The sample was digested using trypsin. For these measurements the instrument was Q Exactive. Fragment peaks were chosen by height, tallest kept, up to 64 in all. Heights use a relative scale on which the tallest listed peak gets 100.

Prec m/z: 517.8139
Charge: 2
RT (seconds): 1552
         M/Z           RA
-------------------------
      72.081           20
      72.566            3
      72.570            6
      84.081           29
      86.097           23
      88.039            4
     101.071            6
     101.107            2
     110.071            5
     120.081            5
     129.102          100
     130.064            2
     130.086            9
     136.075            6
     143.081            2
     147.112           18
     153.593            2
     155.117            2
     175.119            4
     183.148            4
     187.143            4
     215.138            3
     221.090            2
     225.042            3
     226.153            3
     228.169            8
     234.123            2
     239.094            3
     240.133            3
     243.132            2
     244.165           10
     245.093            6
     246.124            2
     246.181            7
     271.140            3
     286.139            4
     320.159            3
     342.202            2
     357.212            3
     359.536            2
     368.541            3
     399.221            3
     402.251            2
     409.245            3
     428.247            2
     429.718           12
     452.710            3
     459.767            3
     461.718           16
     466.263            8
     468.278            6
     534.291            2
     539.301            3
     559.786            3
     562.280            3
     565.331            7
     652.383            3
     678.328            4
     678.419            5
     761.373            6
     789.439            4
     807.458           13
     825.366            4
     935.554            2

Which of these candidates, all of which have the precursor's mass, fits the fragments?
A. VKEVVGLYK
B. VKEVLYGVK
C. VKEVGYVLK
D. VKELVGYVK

VKELVGYVK, candidate D. Matched b and y fragment ions: 7 for A, 10 for B, 7 for C and 12 for D.

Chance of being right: 99%
Peak assignments: 147.112 y1; 246.181 y2; 409.245 y3; 466.263 y4; 565.331 y5; 678.419 y6; 807.458 y7; 935.554 y8; 468.278 y8^2; 228.169 b2; 357.212 b3; 789.439 b7; 129.102 y1-H2O; 130.086 y1-NH3; 459.767 y8-NH3^2; 320.159 internal VGY; 342.202 internal ELV; 399.221 internal ELVG; 72.081 Imm-V; 84.081 Imm-K-NH3; 86.097 Imm-L/I; 101.107 Imm-K; 136.075 Imm-Y